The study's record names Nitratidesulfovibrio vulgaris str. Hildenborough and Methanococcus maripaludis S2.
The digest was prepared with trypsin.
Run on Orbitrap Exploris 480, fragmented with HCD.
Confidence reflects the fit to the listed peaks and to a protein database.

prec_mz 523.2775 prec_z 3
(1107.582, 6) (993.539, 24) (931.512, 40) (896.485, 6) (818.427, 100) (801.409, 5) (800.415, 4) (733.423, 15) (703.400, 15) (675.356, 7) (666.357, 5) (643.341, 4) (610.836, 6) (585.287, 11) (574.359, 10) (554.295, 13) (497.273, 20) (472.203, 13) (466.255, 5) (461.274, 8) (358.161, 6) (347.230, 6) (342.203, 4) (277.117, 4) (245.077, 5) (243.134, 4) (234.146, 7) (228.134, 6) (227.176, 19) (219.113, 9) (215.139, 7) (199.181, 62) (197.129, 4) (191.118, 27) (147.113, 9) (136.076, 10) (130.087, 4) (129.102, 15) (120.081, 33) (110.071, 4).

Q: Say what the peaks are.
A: 147.11 -> y1 +K; 733.42 -> y6; 896.49 -> y7 +Y; 993.54 -> y8 +P; 497.27 -> y8²⁺; 1107.58 -> y9 +N; 554.30 -> y9²⁺; 610.84 -> y10²⁺ +I; 675.36 -> y11²⁺ +E; 219.11 -> b2 +AF; 129.10 -> y1-H2O; 130.09 -> y1-NH3; 666.36 -> y11-H2O²⁺; 191.12 -> a2; 120.08 -> imm F; 136.08 -> imm Y

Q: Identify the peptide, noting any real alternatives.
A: AFEINPYSETLRK
Match confidence: 0.99
Next best: n/a
Likely also present: ILDELNISK (2+, m/z 522.80): 227.18 -> b2; 234.15 -> y2; 342.20 -> b3; 347.23 -> y3; 461.27 -> y4; 574.36 -> y5; 703.40 -> y6; 818.43 -> y7; 931.51 -> y8